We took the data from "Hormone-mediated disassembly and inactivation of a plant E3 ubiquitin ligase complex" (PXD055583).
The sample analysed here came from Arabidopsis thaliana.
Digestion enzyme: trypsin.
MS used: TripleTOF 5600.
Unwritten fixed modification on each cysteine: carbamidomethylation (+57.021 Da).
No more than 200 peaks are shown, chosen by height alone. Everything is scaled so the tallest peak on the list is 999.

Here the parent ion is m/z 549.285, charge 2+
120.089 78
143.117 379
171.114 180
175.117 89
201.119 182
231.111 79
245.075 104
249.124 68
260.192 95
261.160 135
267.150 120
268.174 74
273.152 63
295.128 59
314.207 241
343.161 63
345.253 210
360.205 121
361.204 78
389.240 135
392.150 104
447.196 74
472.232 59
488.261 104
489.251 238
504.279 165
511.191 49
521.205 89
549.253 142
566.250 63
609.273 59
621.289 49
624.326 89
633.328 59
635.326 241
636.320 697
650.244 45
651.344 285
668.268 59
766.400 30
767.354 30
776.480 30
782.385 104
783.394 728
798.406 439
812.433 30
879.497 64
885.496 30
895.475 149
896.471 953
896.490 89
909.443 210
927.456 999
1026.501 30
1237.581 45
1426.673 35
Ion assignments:
mz,ion
143.117,a2
171.114,b2
260.192,y2
389.240,y3
392.150,internal-FDE
633.328,y5-H2O
651.344,y5
798.406,y6
909.443,y7-H2O
927.456,y7
1026.501,y8
Top candidate: AVEFFDELK
Estimated confidence: 99%
Mods: none | Chemical formula: C52H76N10O16 | Theoretical neutral mass: 1096.5441 Da | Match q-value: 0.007 | Measured neutral mass: 1096.555 Da | Order taken from the database: F5-D6, L8-K9